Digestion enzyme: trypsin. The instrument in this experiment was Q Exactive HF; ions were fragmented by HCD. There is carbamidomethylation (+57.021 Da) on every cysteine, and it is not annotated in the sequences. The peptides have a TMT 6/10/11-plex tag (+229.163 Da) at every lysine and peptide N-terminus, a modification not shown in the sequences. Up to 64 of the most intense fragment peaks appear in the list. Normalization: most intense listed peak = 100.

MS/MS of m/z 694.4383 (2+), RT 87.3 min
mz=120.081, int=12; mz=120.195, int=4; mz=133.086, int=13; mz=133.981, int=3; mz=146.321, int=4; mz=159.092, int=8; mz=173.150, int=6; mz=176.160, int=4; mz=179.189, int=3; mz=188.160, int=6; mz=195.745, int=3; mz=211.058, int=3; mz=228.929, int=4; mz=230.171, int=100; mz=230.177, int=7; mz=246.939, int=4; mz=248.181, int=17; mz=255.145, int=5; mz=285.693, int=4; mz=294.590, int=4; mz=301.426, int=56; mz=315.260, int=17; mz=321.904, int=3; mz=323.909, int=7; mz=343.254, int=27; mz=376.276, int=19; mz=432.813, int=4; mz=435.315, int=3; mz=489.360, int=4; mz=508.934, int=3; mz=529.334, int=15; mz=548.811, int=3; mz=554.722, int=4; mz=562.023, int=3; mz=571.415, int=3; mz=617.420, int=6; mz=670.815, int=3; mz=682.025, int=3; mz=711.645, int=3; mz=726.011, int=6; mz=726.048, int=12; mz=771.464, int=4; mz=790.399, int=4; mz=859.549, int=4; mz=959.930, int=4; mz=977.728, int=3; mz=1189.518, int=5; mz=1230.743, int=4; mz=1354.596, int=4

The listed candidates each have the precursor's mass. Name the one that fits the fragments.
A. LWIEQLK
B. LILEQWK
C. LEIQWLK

Answer: A

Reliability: 98%
Peaks accounted for:
imm. W 159.092
whole tag 230.171
a1 315.260
b1 343.254
y1 376.276
y2 489.360
b2 529.334
y3 617.420
b4 771.464
y5 859.549